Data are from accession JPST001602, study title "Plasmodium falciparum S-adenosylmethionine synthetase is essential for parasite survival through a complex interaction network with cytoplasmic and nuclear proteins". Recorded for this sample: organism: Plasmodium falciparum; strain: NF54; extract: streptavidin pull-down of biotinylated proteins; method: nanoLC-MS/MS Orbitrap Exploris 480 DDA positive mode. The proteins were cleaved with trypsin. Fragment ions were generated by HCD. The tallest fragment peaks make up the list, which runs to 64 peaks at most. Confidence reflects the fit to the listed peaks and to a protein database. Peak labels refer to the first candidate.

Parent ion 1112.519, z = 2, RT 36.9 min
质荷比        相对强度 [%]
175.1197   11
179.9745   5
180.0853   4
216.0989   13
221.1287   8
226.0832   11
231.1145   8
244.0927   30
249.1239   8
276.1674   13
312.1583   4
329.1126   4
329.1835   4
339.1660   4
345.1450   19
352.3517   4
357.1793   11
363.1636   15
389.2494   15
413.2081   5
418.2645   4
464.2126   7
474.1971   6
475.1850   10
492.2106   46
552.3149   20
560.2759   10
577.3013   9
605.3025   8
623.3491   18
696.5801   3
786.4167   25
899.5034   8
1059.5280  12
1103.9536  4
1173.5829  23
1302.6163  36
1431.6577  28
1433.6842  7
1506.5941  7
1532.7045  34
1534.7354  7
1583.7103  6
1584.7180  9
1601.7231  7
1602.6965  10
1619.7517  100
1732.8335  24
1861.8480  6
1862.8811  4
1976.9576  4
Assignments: 175.1197 (y(1)), 216.0989 (internal TN), 221.1287 (a(2)), 226.0832 (internal NE-H2O), 231.1145 (b(2)-H2O), 244.0927 (internal NE), 249.1239 (b(2)), 276.1674 (y(2)), 339.1660 (internal NEI-H2O), 357.1793 (internal NEI), 363.1636 (b(3)), 389.2494 (y(3)), 464.2126 (a(4)), 474.1971 (b(4)-H2O), 475.1850 (b(4)-NH3), 492.2106 (b(4)), 552.3149 (y(4)), 577.3013 (a(5)), 605.3025 (b(5)), 623.3491 (y(5)), 786.4167 (y(6)), 899.5034 (y(7)), 1059.5280 (y(8)), 1173.5829 (y(9)), 1302.6163 (y(10)), 1431.6577 (y(11)), 1532.7045 (y(12)), 1601.7231 (y(13)-H2O), 1602.6965 (y(13)-NH3), 1619.7517 (y(13)), 1732.8335 (y(14)), 1861.8480 (y(15))
Matches:
1. FTNEISTEENC(cam)IYAYITR (very strong)
Modified residues: carbamidomethylation on C11; Elemental formula: C97H146N24O34S; Measured neutral mass: 2223.023 Da; Stretches of unproven order: F1-T2